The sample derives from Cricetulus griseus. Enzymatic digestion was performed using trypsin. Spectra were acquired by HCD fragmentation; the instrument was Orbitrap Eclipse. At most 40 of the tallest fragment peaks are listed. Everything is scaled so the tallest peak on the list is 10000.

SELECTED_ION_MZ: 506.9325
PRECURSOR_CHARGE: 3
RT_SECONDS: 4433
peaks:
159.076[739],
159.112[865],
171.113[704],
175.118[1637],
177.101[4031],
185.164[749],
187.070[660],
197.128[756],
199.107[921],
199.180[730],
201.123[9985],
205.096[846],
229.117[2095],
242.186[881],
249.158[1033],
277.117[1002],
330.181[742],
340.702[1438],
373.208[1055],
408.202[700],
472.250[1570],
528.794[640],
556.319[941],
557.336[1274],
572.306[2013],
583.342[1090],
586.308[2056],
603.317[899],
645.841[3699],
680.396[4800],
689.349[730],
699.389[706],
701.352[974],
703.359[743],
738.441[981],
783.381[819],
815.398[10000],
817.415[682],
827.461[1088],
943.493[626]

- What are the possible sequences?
  1. DLFSLKPDQSNVR (0.99)

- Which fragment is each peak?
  [(815.398, "y7"), (201.123, "a2"), (645.841, "y11++"), (229.117, "b2"), (572.306, "y10++"), (175.118, "y1"), (472.250, "y8++"), (603.317, "y5"), (242.186, "internal LK"), (408.202, "y7++"), (528.794, "y9++"), (943.493, "y8")]

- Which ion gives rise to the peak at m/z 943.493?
  The peak at m/z 943.493 is the ion y8, which here means the last 8 residues (KPDQSNVR), charge 1+.

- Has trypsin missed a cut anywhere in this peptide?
  The peptide contains none.